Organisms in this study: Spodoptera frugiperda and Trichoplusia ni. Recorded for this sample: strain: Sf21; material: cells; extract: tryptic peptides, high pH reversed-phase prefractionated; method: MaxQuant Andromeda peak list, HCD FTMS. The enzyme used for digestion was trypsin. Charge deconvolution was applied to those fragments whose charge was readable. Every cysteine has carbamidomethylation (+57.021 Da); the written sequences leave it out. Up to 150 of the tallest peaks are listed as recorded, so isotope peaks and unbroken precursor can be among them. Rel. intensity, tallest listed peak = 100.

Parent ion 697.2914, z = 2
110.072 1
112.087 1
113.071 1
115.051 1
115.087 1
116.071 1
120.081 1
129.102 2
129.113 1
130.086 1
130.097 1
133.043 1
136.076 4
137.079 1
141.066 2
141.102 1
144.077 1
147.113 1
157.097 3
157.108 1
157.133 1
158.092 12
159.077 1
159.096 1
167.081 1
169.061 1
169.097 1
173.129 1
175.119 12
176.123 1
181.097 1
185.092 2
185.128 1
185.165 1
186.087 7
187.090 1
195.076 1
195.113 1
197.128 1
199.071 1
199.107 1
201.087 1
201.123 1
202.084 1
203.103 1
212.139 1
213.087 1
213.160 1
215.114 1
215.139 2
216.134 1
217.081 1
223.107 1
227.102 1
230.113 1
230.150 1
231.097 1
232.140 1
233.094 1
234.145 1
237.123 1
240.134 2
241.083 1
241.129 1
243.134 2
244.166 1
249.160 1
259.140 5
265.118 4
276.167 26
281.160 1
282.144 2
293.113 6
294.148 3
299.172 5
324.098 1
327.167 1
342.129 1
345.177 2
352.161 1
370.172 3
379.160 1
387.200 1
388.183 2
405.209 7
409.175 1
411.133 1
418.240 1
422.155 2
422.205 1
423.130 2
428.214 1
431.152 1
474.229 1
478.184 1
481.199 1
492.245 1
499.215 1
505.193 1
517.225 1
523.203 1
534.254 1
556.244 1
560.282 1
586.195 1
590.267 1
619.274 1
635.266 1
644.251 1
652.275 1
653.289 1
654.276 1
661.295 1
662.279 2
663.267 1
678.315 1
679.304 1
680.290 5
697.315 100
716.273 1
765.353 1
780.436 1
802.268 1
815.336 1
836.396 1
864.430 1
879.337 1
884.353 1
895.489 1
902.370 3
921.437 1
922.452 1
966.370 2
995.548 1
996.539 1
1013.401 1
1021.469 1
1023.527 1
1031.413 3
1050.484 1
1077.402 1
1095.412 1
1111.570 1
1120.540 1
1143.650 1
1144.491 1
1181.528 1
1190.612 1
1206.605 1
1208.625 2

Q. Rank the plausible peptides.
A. NALESYCFN(+0.98)M(+15.99)K, confident, 99%

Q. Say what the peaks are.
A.
158.092 → a2
186.087 → b2
299.172 → b3
136.076 → imm. Y
294.148 → y2
902.370 → y7-CH4SO
1031.413 → y8-CH4SO
282.144 → b3-NH3
129.102 → y1-H2O
966.370 → y7
345.177 → y3-CH4SO
423.130 → int. CFN(+0.98)
230.150 → y2-CH4SO
652.275 → y5-CH4SO
1144.491 → y9-CH4SO
492.245 → y4-CH4SO
716.273 → y5
147.113 → y1
556.244 → y4
409.175 → y3
1095.412 → y8
281.160 → b3-H2O
120.081 → imm. F
815.336 → y6-CH4SO
133.043 → imm. C(cam)
130.086 → y1-NH3
159.096 → a2 13C
879.337 → y6
678.315 → b6
411.133 → int. SYC
169.061 → b2-NH3
187.090 → b2 13C
1077.402 → y8-H2O
428.214 → b4
137.079 → imm. Y 13C
586.195 → int. YCFN(+0.98)

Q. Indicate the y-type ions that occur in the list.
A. y1, y2, y3, y4, y5, y6, y7 and y8.

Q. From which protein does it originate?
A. Heat shock 70 kDa protein cognate 4 (SFRICE003522.2, A0A2H1WFA2, Spodoptera frugiperda), residues 541 to 551; it is shared, with other genes numbering 3.

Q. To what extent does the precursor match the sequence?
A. Theoretical m/z = 697.2918, thus error = -0.5 ppm.

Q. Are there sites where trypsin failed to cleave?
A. None were missed.